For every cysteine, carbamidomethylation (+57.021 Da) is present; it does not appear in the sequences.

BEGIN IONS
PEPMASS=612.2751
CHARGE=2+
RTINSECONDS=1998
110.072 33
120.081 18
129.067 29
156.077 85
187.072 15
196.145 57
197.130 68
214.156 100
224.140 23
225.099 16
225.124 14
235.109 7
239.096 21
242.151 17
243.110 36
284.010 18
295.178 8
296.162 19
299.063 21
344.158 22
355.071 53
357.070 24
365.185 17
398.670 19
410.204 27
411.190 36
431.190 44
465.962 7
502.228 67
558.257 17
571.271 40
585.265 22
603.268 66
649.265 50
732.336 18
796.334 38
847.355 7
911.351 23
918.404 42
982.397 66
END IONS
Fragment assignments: y1 at 156.077, y2 at 243.110, y3 at 344.158, y4 at 431.190, y5 at 502.228, y6 at 649.265, y7 at 796.334, y7++ at 398.670, y9 at 982.397, b2 at 242.151, y2-H2O at 225.099, y6-CH4SO at 585.265, y7-CH4SO at 732.336, y9-CH4SO at 918.404, b2-H2O at 224.140, b2-NH3 at 225.124, b3-H2O at 295.178, b3-NH3 at 296.162, b4-H2O at 410.204, b4-NH3 at 411.190, b5-NH3 at 558.257, a2 at 214.156, p-H2O++ at 603.268, internal AD at 187.072, immonium H at 110.072, immonium F at 120.081
Best hit: QIADFM[+15.9949]ASTSH (prob. 0.99)
Backbone bonds with an ion: 8 of 10
Source protein: Beta-adducin (ADD2, P35612)
Protein's organism: Homo sapiens
Measured neutral mass: 1222.536 Da

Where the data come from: The sample under study is from Homo sapiens. Ions fragmented via HCD.